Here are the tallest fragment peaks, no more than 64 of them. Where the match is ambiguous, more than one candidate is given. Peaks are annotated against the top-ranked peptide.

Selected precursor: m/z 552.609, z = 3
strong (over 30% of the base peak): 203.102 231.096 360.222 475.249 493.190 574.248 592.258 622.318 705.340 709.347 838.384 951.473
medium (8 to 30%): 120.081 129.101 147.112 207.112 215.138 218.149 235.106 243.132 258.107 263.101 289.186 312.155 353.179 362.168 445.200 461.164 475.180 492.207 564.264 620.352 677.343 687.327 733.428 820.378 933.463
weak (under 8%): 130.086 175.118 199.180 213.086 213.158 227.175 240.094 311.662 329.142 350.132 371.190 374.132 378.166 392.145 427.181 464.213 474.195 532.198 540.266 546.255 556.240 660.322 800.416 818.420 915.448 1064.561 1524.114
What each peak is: 147.112 [y1 +K], 218.149 [y2 +A], 289.186 [y3 +A], 360.222 [y4 +A], 475.249 [y5 +D], 622.318 [y6 +F], 311.662 [y6 2+], 709.347 [y7 +S], 838.384 [y8 +E], 951.473 [y9 +L], 1064.561 [y10 +I], 231.096 [b2 +TE], 378.166 [b3 +F], 493.190 [b4 +D], 592.258 [b5 +V], 705.340 [b6 +I], 818.420 [b7 +L], 129.101 [y1-H2O], 130.086 [y1-NH3], 820.378 [y8-H2O], 933.463 [y9-H2O], 213.086 [b2-H2O], 475.180 [b4-H2O], 574.248 [b5-H2O], 687.327 [b6-H2O], 800.416 [b7-H2O], 203.102 [a2], 564.264 [a5], 677.343 [a6], 199.180 [internal IL-CO], 207.112 [internal SF-CO], 213.158 [internal VI], 215.138 [internal LE-CO], 227.175 [internal IL], 235.106 [internal SF], 243.132 [internal LE], 258.107 [internal DAA], 263.101 [internal FD], 329.142 [internal DAAA], 350.132 [internal SFD], 362.168 [internal FDV], 374.132 [internal EFD-H2O], 392.145 [internal EFD], 120.081 [imm F]
Rank 1: TEFDVILESFDAAAK, near certain, 99%
Modified residues: none; Backbone bonds with an ion: 13 of 14; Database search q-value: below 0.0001; Neutral mass: 1654.805 Da; Order not fixed by the main ion series: T1-E2

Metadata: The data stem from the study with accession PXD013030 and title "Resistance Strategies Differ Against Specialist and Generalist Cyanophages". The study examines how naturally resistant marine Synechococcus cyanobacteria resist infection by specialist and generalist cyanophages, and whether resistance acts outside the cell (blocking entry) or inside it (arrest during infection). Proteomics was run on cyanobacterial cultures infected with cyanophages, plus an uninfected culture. Experimental condition: organism: Synechococcus; treatment: cyanophage infection. The enzyme used for digestion was trypsin. The measurements used Q Exactive as the mass spectrometer and HCD for fragmentation.